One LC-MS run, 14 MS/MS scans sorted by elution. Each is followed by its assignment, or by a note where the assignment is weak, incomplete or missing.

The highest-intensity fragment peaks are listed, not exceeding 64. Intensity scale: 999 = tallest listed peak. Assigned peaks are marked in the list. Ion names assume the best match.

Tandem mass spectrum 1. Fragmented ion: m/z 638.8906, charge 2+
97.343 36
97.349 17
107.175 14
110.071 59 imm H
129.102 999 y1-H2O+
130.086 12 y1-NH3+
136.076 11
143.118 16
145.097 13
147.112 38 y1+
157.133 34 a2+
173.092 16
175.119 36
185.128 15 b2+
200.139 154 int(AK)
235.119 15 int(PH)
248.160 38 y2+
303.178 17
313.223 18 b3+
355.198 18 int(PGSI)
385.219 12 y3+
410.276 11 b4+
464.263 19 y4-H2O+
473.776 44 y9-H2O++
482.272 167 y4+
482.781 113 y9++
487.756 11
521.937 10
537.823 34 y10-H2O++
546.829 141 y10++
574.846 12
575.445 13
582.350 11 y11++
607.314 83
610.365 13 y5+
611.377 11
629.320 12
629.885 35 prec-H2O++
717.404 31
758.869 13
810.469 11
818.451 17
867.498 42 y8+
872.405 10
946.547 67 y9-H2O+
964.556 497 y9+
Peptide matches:
* LAKPGSIKPHTK (0.99)
Elemental formula: C58H101N17O15; Mass error: +0.3 ppm; Share of listed intensity explained: 86%; Order not shown by the fragments: G5-I7

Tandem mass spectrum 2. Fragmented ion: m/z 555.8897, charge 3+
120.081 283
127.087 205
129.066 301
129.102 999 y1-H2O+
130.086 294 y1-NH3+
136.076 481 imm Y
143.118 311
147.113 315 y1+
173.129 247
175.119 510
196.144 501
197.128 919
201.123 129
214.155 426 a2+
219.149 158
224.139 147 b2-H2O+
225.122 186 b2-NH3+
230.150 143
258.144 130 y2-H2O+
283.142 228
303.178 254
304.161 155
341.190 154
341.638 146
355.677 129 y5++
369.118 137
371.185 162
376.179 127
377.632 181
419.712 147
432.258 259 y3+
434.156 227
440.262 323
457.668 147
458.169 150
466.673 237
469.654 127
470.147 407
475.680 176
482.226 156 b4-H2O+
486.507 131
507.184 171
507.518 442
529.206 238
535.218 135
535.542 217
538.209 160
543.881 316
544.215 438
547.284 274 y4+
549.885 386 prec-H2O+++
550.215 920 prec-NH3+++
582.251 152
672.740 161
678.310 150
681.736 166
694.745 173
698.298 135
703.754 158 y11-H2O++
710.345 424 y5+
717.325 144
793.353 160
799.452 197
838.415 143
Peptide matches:
* QIEETDSDYDREK with a calcium ion in place of two protons (+37.947 Da); the site is not settled (0.40)
* another sequence or form (0.60)

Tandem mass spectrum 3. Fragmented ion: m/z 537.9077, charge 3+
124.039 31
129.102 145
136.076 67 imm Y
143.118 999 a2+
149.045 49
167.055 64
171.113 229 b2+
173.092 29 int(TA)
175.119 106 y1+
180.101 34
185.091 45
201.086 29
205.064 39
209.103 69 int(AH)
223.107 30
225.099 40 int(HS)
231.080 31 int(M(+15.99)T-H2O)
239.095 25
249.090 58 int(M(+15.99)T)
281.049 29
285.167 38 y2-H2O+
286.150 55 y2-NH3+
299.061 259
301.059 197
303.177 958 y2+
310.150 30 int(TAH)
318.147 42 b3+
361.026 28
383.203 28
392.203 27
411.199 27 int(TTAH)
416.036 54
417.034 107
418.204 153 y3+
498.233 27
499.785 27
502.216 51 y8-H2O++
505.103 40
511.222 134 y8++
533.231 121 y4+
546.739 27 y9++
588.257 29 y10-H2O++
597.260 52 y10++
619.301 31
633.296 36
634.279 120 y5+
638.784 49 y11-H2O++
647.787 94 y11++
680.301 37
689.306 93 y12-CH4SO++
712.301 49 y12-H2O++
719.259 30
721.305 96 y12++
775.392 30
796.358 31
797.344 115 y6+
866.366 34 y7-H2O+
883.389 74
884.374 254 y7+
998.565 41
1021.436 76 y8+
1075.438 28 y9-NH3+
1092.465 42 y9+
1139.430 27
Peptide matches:
* GLM(+15.99)TTAHSYTN(+0.98)DQR (0.99)
Elemental formula: C65H102N20O26S; Mass error: +1.1 ppm; Share of listed intensity explained: 73%; Order not shown by the fragments: G1-L2

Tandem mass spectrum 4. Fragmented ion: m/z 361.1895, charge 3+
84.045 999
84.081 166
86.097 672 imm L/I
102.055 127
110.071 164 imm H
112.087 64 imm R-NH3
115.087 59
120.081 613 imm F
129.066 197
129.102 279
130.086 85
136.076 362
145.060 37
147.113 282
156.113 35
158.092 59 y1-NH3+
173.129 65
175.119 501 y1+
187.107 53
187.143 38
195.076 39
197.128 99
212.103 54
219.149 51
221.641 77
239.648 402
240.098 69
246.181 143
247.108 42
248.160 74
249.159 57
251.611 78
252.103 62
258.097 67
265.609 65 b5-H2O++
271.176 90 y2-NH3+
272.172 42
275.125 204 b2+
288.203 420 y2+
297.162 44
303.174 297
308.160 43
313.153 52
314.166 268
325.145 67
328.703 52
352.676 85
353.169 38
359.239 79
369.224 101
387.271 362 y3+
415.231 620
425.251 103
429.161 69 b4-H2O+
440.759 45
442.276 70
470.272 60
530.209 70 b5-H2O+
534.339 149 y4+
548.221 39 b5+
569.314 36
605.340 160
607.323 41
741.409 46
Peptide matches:
* HHN(+0.98)GTFVLR (0.95)
Elemental formula: C48H72N16O13; Mass error: +0.2 ppm; Share of listed intensity explained: 35%; Order not shown by the fragments: N3-T5

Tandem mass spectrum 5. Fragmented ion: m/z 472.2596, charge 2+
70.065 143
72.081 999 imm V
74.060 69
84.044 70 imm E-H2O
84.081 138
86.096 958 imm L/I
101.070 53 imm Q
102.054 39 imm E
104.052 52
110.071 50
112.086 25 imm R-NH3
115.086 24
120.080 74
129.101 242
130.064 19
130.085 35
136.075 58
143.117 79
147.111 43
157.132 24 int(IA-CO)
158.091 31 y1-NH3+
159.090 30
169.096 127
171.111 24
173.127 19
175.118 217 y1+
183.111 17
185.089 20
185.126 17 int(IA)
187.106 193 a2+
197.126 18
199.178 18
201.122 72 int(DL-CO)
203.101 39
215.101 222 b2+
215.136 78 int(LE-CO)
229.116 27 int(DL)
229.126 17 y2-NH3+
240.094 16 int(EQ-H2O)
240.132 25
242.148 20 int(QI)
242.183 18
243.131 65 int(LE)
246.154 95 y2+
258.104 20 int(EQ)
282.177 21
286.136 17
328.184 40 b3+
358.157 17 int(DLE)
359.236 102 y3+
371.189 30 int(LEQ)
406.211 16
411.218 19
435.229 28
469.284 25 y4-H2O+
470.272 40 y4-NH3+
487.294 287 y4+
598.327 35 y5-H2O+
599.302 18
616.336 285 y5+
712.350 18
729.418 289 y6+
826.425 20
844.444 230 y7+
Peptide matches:
* VDLEQIAR (0.90)
Elemental formula: C40H70N12O14; Mass error: -9.3 ppm; Share of listed intensity explained: 75%; Order not shown by the fragments: none

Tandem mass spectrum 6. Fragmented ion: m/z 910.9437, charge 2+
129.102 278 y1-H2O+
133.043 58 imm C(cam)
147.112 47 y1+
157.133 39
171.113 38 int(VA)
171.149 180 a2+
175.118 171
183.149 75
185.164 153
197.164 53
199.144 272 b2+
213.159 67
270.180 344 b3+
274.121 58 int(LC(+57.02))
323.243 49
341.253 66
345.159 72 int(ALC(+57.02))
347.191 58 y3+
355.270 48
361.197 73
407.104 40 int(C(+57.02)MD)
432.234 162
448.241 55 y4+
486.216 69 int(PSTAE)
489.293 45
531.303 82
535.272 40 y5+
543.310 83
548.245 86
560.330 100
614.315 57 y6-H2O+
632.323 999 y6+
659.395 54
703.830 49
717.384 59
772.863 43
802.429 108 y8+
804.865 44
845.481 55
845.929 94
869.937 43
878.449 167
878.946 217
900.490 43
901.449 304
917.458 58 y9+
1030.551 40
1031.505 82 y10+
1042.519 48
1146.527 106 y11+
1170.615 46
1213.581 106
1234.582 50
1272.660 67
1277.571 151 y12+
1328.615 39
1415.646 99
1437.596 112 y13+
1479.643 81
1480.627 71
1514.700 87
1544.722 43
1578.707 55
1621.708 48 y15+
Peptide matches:
* VVALC(+57.02)MDNDGIPSTAEK via the M+1 peak (0.90)
Elemental formula: C75H126N20O28S2; Share of listed intensity explained: 50%; Order not shown by the fragments: G10-I11, A15-E16

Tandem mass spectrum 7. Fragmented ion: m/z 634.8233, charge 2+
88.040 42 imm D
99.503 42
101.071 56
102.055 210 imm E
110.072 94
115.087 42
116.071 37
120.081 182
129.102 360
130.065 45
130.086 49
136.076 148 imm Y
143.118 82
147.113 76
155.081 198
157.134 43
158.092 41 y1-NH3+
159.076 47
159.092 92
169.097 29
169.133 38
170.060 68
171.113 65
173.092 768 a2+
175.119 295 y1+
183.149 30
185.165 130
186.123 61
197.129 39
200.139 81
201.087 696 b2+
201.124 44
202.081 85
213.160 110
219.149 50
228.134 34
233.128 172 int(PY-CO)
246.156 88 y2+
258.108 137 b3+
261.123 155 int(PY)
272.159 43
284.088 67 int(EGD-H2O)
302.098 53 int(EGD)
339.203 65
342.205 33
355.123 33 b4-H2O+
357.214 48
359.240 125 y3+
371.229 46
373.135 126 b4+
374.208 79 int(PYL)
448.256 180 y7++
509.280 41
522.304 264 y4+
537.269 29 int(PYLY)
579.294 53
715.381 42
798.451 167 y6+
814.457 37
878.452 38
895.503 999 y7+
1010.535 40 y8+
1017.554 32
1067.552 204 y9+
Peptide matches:
* AEGDPYLYLAR via the M+1 peak (0.99)
Elemental formula: C58H86N14O18; Share of listed intensity explained: 65%; Order not shown by the fragments: A1-E2, Y6-L7

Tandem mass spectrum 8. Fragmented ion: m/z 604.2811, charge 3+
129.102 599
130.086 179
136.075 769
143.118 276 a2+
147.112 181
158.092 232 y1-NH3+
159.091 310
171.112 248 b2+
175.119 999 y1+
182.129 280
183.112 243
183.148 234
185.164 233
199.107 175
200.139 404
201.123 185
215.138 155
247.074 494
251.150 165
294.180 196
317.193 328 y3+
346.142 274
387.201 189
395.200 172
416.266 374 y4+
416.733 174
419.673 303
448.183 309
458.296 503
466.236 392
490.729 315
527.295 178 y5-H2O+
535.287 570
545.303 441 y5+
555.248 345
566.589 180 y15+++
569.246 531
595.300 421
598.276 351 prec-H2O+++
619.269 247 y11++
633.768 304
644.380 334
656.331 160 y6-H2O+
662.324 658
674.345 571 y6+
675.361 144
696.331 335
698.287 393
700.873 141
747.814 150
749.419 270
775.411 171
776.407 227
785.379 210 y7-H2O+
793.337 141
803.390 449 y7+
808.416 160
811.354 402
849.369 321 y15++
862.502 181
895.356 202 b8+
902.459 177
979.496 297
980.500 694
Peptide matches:
* LGQQFPEGLEEEVAAR, carrying a calcium ion in place of two protons (+37.947 Da) at an undetermined site (0.90)

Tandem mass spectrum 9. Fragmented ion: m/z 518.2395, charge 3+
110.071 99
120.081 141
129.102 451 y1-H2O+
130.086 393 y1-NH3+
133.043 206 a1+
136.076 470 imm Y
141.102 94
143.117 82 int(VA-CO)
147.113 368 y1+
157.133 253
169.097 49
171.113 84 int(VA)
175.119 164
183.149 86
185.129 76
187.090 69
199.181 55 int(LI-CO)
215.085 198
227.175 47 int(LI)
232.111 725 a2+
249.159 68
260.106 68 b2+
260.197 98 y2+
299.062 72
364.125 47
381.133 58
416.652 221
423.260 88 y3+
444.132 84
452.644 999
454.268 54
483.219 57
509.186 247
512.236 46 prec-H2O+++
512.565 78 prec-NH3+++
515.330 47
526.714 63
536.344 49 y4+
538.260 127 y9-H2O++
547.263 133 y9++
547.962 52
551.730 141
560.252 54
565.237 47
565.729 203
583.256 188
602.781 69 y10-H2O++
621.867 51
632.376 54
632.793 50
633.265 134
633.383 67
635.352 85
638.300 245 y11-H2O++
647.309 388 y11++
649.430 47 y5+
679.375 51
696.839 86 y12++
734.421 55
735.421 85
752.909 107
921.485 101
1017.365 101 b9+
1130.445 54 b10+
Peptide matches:
* C(+57.02)VAEYGADLIYLK, carrying a calcium ion in place of two protons (+37.947 Da) at an undetermined site (0.90)

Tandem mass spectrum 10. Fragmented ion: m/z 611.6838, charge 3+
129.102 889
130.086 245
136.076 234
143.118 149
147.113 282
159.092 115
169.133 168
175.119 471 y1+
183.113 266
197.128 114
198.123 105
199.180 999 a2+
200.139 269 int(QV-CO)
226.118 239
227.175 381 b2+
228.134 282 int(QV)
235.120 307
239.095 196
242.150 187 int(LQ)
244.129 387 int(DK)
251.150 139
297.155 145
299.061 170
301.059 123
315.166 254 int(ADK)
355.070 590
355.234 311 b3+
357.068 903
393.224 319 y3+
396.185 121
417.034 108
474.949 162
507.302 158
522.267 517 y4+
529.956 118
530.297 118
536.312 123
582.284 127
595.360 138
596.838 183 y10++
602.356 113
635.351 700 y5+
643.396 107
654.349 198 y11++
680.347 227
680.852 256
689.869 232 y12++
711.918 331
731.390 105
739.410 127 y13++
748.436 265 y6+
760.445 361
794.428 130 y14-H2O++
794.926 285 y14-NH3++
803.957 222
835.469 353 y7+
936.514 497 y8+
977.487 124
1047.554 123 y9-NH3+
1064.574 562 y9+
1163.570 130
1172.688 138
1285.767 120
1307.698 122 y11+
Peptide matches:
* LLQVADKQTSILEAFR via the M+1 peak (0.99)
Elemental formula: C82H138N22O25; Share of listed intensity explained: 48%; Order not shown by the fragments: A14-F15

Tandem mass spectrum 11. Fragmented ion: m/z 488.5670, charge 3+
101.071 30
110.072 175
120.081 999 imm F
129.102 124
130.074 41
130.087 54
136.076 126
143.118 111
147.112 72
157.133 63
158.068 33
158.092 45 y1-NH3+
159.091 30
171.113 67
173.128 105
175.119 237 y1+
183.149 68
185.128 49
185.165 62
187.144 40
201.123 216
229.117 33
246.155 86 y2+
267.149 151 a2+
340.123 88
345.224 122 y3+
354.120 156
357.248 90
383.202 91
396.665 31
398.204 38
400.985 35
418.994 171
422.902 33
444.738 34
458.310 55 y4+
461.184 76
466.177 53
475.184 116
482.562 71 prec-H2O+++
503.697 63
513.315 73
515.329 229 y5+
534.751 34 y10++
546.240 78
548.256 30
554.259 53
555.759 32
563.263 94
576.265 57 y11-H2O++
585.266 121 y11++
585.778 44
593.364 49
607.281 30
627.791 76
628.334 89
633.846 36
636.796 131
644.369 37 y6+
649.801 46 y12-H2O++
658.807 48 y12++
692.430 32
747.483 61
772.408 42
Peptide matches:
* FFTSGELEGLVAR plus a calcium ion in place of two protons (+37.947 Da), site not determined (0.90)

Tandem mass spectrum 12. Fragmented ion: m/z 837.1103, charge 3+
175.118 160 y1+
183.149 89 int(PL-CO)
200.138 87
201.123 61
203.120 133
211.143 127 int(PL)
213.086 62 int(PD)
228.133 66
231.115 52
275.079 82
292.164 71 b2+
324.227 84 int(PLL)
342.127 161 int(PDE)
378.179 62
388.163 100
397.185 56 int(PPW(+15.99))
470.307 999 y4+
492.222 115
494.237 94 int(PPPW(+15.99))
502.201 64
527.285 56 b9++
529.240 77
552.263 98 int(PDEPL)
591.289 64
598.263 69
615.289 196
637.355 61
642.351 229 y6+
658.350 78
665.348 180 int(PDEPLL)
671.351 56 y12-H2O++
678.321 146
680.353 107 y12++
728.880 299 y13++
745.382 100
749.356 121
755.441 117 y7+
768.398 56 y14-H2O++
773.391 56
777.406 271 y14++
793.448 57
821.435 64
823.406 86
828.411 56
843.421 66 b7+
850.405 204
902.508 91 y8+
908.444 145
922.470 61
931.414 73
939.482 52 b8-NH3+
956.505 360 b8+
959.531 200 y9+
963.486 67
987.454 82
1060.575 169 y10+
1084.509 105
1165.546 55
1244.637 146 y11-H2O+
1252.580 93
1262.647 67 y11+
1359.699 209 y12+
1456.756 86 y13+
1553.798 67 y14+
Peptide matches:
* YKPDEPLLPPPW(+15.99)TGFIGDPVVR (0.90)
Elemental formula: C120H177N27O32; Mass error: +1.5 ppm; Share of listed intensity explained: 62%; Order not shown by the fragments: Y1-K2, P3-L7, G17-D18, P19-V21

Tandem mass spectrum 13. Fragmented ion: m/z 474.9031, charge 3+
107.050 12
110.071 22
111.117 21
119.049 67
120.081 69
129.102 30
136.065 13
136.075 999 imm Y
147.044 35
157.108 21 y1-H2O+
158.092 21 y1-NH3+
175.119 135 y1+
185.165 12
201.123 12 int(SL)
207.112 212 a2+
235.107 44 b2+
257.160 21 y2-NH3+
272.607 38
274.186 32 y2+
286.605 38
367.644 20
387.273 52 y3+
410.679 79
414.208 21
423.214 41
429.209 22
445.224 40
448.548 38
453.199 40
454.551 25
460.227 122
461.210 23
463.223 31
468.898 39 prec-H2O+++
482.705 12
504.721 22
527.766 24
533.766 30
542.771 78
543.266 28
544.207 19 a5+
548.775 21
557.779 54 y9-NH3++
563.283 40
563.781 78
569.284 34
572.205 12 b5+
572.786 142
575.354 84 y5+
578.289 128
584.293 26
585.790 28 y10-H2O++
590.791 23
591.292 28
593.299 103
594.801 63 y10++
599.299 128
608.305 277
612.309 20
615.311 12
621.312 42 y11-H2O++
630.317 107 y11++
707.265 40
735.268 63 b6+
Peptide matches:
* YAGLEYITSLVR + a calcium ion in place of two protons (+37.947 Da) (site open) (0.90)

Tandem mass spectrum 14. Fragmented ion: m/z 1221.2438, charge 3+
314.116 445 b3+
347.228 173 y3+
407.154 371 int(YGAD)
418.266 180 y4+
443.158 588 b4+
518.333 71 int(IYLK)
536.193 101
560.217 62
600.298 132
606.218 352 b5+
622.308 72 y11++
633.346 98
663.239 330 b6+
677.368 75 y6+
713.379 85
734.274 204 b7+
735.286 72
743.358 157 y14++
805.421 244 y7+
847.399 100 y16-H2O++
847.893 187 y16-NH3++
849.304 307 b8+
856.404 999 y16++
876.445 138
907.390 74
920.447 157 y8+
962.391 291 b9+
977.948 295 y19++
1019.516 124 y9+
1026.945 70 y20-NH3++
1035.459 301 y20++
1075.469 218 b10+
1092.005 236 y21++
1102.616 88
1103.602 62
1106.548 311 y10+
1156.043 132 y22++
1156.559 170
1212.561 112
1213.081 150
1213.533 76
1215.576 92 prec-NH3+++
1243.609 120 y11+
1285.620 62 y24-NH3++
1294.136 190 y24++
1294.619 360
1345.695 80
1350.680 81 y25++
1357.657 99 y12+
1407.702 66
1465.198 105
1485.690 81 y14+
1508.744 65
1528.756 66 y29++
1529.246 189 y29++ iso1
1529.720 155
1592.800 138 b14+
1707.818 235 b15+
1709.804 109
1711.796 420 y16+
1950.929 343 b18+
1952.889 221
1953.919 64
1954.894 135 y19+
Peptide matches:
* C(+39.99)VAEYGADLIYLKLDGADPEGANHSVDQC(+57.02)VATVK (0.70)
* another sequence or form (0.30)

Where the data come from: Origin (species): Moorella thermoacetica ATCC 39073. Spores lysed by bead beating, proteins given a short SDS-PAGE migration and in-gel trypsin digestion; nanoLC C18 75-min gradient on a Q Exactive Plus, data-dependent HCD, label-free spectral counting. Conditions of this sample: strain: ATCC 39073; material: spores; treatment: sporulation at 55 °C; medium: meat liver agar; extract: total spore protein extract. Enzymatic digestion was performed using trypsin. MS/MS on Exactive Plus, fragmentation by HCD.